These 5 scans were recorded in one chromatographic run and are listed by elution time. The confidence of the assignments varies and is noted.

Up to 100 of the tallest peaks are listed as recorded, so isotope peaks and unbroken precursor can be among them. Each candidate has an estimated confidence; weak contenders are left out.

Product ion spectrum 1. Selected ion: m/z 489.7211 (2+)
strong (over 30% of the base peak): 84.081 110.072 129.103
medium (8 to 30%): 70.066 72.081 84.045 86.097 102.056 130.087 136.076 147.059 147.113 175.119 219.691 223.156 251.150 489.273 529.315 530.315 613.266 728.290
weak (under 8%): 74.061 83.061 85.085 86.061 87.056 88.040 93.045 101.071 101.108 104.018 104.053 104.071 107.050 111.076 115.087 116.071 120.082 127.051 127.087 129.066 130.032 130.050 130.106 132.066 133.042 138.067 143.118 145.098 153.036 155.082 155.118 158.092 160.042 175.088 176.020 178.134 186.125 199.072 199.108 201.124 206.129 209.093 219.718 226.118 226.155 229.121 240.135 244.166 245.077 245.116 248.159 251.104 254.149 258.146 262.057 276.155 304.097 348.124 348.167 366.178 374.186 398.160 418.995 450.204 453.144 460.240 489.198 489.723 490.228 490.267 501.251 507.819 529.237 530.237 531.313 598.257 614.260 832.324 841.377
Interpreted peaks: 147.113 is y1 +K, 276.155 is y2 +E, 450.204 is y3 +C(pam), 613.266 is y4 +Y, 728.290 is y5 +D, 841.377 is y6 +L, 251.150 is b2 +HL, 366.178 is b3 +D, 529.237 is b4 +Y, 832.324 is b6 +C(pam)E, 129.103 is y1-H2O, 130.087 is y1-NH3, 258.146 is y2-H2O, 348.167 is b3-H2O, 223.156 is a2, 489.723 is parent++, 453.144 is int DYC(pam), 84.045 is immonium E-H2O, 84.081 is immonium K-NH3, 86.097 is immonium L/I, 88.040 is immonium D, 101.108 is immonium K, 102.056 is immonium E, 110.072 is immonium H, 136.076 is immonium Y, 85.085 is immonium K-NH3 isotope, 111.076 is immonium H isotope, 490.228 is parent++ isotope, 530.237 is b4 isotope
Possible sequences: {"HLDYC(pam)EK": 0.90}

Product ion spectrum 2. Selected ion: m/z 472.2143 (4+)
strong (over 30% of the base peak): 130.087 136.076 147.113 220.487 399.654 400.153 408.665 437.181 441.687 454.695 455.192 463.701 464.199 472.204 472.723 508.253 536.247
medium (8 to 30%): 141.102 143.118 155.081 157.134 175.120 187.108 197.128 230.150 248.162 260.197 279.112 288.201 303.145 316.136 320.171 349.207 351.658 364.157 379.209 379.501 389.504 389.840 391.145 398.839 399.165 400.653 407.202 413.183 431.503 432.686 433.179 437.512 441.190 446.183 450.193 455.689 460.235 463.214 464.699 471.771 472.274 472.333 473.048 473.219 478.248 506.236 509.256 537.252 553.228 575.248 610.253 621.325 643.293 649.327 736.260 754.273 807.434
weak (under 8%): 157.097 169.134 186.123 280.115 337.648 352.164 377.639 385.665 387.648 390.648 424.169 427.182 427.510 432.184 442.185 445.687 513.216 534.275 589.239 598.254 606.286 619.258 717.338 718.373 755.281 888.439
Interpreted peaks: nothing assigned
Possible sequences: not identified

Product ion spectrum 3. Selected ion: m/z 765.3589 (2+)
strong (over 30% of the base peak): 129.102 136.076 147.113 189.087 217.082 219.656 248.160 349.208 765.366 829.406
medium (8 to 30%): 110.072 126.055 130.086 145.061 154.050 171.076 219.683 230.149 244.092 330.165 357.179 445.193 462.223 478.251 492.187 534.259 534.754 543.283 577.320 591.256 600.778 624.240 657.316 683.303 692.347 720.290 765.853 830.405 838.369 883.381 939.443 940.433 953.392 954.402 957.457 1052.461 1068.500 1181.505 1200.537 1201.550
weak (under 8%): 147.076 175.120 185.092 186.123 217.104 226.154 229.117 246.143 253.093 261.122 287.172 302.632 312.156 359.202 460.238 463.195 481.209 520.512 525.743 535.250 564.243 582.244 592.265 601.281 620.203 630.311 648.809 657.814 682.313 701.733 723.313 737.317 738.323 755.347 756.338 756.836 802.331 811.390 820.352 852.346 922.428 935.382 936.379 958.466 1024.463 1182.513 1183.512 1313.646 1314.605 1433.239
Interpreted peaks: 147.113 is y1 +K, 248.160 is y2 +T, 349.208 is y3 +T, 478.251 is y4 +E, 577.320 is y5 +V, 692.347 is y6 +D, 829.406 is y7 +H, 957.457 is y8 +Q, 1200.537 is y10 +N(deam)Q, 600.778 is y10++, 657.316 is y11++ +L, 217.082 is b2 +SE, 330.165 is b3 +L, 445.193 is b4 +N(deam), 838.369 is b7 +QQH, 953.392 is b8 +D, 1052.461 is b9 +V, 1181.505 is b10 +E, 591.256 is b10++, 129.102 is y1-H2O, 130.086 is y1-NH3, 230.149 is y2-H2O, 460.238 is y4-H2O, 811.390 is y7-H2O, 939.443 is y8-H2O, 940.433 is y8-NH3, 1068.500 is y9-NH3, 534.259 is y9-H2O++, 534.754 is y9-NH3++, 648.809 is y11-NH3++, 312.156 is b3-H2O, 683.303 is b6-H2O, 820.352 is b7-H2O, 935.382 is b8-H2O, 189.087 is a2, 1024.463 is a9, 756.836 is parent-NH3++, 229.117 is int LN(deam), 244.092 is int N(deam)Q, 253.093 is int HD, 357.179 is int LN(deam)Q, 110.072 is immonium H, 601.281 is y10++ isotope, 657.814 is y11++ isotope, 830.405 is y7 isotope, 936.379 is b8-H2O isotope, 954.402 is b8 isotope, 958.466 is y8 isotope, 1182.513 is b10 isotope, 1183.512 is b10 2nd isotope, 1201.550 is y10 isotope
Possible sequences: {"SELN(deam)QQHDVETTK": 0.98}

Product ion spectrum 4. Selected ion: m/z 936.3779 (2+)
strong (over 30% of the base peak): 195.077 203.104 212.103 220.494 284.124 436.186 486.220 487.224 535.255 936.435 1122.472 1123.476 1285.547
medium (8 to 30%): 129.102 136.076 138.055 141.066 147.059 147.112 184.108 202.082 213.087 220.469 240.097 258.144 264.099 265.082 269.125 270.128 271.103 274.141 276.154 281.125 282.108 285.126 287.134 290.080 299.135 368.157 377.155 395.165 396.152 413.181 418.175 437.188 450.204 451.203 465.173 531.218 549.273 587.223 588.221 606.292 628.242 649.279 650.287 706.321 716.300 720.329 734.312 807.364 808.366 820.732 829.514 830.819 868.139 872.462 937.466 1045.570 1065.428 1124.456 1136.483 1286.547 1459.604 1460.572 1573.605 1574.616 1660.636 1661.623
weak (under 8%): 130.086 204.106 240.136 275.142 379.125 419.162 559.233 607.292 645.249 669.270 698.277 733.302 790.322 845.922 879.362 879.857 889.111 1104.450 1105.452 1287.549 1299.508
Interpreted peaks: 147.112 is y1 +K, 276.154 is y2 +E, 436.186 is y3 +C(cam), 535.255 is y4 +V, 606.292 is y5 +A, 720.329 is y6 +N, 807.364 is y7 +S, 1122.472 is y10 +GEE, 1285.547 is y11 +Y, 1459.604 is y12 +C(pam), 1573.605 is y13 +N, 1660.636 is y14 +S, 830.819 is y14++, 879.362 is y15++ +P, 212.103 is b2 +NP, 299.135 is b3 +S, 413.181 is b4 +N, 587.223 is b5 +C(pam), 129.102 is y1-H2O, 130.086 is y1-NH3, 258.144 is y2-H2O, 418.175 is y3-H2O, 419.162 is y3-NH3, 1104.450 is y10-H2O, 1105.452 is y10-NH3, 195.077 is b2-NH3, 281.125 is b3-H2O, 282.108 is b3-NH3, 395.165 is b4-H2O, 396.152 is b4-NH3, 184.108 is a2, 559.233 is a5, 202.082 is int SN, 290.080 is int C(cam)E, 136.076 is immonium Y, 437.188 is y3 isotope, 607.292 is y5 isotope, 808.366 is y7 isotope, 879.857 is y15++ isotope, 1123.476 is y10 isotope, 1286.547 is y11 isotope, 1287.549 is y11 2nd isotope, 1574.616 is y13 isotope
Possible sequences: {"NPSNC(pam)YGEESNAVC(cam)EK": 0.90}

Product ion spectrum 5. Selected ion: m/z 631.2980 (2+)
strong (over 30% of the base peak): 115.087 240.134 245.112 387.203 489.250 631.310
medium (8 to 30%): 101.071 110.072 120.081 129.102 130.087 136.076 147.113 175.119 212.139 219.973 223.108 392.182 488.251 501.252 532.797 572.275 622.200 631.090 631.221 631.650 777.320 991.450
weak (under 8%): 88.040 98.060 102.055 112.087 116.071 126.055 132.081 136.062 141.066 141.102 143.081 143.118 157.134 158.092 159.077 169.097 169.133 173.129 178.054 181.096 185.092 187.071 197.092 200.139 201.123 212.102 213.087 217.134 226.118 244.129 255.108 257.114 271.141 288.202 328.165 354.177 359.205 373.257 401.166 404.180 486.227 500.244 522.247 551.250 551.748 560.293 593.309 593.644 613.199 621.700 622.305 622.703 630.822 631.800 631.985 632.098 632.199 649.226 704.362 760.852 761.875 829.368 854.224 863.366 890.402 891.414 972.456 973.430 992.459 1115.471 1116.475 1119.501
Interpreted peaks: 147.113 is y1 +K, 777.320 is y6, 890.402 is y7 +I, 991.450 is y8 +T, 1119.501 is y9 +Q, 143.081 is b2 +AA, 271.141 is b3 +Q, 1115.471 is b10, 129.102 is y1-H2O, 130.087 is y1-NH3, 973.430 is y8-H2O, 551.250 is y9-H2O++, 551.748 is y9-NH3++, 354.177 is b4-H2O, 115.087 is a2, 101.071 is immonium Q, 136.076 is immonium Y, 891.414 is y7 isotope, 992.459 is y8 isotope, 1116.475 is b10 isotope
Possible sequences: {"AAQTIGIC(cam)YDK plus a sodium ion in place of a proton (+21.982 Da), site not determined": 0.75, "other": 0.25}

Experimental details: Sample source (organism): Plasmodium falciparum D10. Recorded for this sample: strain: D10; material: asexual erythrocytic stage parasites (saponin-isolated); genotype: expressing HA-tagged PfNEDD8; treatment: anti-HA immunoprecipitation; medium: RPMI1640-albumax in human erythrocytes; time: asynchronous culture; extract: anti-HA immunoprecipitate, in-gel trypsin digest. enzyme=trypsin. Tandem mass spectra were obtained on Q Exactive HF by means of HCD fragmentation.